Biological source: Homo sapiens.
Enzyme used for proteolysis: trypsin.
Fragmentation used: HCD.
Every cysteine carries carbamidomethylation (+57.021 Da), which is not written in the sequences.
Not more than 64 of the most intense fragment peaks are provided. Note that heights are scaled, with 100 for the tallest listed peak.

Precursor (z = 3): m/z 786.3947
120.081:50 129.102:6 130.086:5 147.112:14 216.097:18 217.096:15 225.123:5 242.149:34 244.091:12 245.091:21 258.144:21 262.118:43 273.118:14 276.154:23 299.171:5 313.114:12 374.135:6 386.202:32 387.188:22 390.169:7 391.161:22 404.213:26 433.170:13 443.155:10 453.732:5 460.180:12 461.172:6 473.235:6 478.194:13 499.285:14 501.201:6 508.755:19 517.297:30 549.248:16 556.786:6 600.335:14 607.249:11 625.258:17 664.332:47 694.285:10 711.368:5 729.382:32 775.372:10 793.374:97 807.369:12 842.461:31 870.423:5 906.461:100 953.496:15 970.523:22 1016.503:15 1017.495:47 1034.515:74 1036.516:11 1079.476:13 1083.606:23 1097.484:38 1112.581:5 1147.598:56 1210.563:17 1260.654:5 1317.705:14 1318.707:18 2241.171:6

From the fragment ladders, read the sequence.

Converting the precursor at m/z 786.3947 (3+) to neutral mass gives 2356.162 Da.

Starting from water plus a proton (19.018), the y series reads from the C-terminus:
y1 147.112: +128.094 = K
y2 276.154: +129.042 = E
y3 404.213: +128.059 = Q
y4 517.297: +113.084 = L/I
y5 664.332: +147.035 = M(+15.99)
y6 793.374: +129.042 = E
y7 906.461: +113.087 = L/I
y8 1034.515: +128.054 = Q
y9 1147.598: +113.083 = L/I
y11 1317.705: +170.107 = a gap, perhaps A + V, or G + L/I
MH+ minus the last y ion: 1039.46 = an open gap

Start at 1.007 (a proton) and follow the b series from the N-terminus:
b2 262.118: +261.111 = a gap, perhaps F + N
b3 391.161: +129.043 = E
b4 478.194: +87.033 = S
b5 625.258: +147.064 = F
b 1097.484: +472.226 = an open gap
b 1210.563: +113.079 = L/I

Given the precursor mass, the b ion at 625.258 and the y ion at 1317.705 break bonds that are 415.21 apart: an open gap
Given the precursor mass, the b ion at 1097.484 and the y ion at 1317.705 break bonds that are 57.01 apart: G

Result: {261.111}ESF{415.21}GLLQLEM(ox)LQEK, incomplete where a mass is shown. I and L are not distinguished.

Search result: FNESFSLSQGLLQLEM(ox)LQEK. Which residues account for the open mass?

261.111 = FN (calculated 261.111)
415.21 = SLSQ (calculated 415.207)
The peptide's calculated mass is 2356.162 Da.

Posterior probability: 99%
Peak labels: 906.461 = y7, 793.374 = y6, 1034.515 = y8, 1147.598 = y9, 120.081 = immonium F, 664.332 = y5, 1017.495 = y8-NH3, 262.118 = b2, 1097.484 = b10, 242.149 = int LQ, 386.202 = y3-H2O, 842.461 = y7-CH4SO, 517.297 = y4, 404.213 = y3, 1083.606 = y9-CH4SO, 276.154 = y2, 387.188 = y3-NH3, 391.161 = b3, 970.523 = y8-CH4SO, 245.091 = b2-NH3, 258.144 = y2-H2O, 508.755 = y8-H2O^2, 216.097 = int SQ, 1318.707 = y11 isotope, 1210.563 = b11, 625.258 = b5, 1016.503 = y8-H2O, 499.285 = y4-H2O, 600.335 = y5-CH4SO, 1317.705 = y11, 273.118 = int SQG, 147.112 = y1, 478.194 = b4, 1079.476 = b10-H2O, 807.369 = b7-H2O, 244.091 = int NE, 460.180 = b4-H2O, 607.249 = b5-H2O, 694.285 = b6-H2O, 390.169 = int LEM(ox), 374.135 = b3-NH3, 129.102 = y1-H2O, 299.171 = int QGL, 453.732 = y7^2, 130.086 = y1-NH3